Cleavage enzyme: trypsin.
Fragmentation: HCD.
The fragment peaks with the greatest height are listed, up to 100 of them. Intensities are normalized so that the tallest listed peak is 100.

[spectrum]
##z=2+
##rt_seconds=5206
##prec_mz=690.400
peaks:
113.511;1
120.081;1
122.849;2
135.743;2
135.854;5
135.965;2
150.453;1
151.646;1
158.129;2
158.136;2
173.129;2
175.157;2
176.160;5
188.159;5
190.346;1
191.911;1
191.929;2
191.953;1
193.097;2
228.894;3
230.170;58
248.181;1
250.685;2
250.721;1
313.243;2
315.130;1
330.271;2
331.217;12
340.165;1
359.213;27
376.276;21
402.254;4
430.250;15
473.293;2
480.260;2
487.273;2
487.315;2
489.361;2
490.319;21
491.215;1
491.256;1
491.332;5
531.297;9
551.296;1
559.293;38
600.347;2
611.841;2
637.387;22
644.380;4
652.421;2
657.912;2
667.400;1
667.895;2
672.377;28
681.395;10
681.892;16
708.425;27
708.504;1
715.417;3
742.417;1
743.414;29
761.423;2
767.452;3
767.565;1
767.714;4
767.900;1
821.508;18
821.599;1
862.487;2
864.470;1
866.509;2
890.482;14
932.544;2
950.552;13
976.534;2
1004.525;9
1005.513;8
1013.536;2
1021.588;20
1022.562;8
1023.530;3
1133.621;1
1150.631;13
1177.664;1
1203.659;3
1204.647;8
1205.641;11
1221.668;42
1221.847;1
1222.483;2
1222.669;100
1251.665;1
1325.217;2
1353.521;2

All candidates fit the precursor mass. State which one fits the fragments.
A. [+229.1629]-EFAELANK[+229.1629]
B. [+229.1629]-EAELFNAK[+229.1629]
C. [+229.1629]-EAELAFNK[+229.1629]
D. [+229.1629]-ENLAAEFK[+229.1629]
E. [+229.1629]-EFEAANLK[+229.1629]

C, namely [+229.1629]-EAELAFNK[+229.1629]. Matched fragment ions of the b and y series: 6 for A, 10 for B, 14 for C, 4 for D and 5 for E.

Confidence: 99%
Peak annotations:
230.170	intact tag
559.293	b3
743.414	b5
672.377	b4
359.213	b1
708.425	y4
637.387	y3
490.319	y2
376.276	y1
1021.588	y7
821.508	y5
681.892	prec-NH3^2+
430.250	b2
890.482	b6
950.552	y6
331.217	a1
681.395	prec-H2O^2+
531.297	a3
1004.525	b7
644.380	a4
402.254	a2
715.417	a5
976.534	a7
862.487	a6
932.544	y6-H2O
473.293	y2-NH3
120.081	imm(F)